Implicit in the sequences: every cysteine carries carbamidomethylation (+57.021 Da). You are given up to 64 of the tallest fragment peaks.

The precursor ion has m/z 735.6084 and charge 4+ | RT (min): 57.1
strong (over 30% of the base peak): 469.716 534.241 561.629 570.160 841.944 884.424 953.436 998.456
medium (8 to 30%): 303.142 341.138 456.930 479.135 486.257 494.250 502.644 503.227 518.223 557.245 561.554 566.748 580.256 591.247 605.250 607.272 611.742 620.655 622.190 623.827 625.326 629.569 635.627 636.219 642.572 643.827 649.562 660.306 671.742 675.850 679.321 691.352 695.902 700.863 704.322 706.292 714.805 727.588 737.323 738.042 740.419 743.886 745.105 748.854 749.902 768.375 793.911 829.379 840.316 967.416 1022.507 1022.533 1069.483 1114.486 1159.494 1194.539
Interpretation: AGGAVHIDYNCVPSVIYTHPEVAWVGK
Match confidence: low
Explained peaks:
y15+++	561.629
y11++	643.827
y12-H2O++	691.352
y13++	749.902
y15++	841.944
b9	884.424
b10	998.456
y9	1022.533

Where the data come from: Conditions of this sample: organism: Macaca fascicularis; material: sperm. The digestion used trypsin. Measured on timsTOF Pro.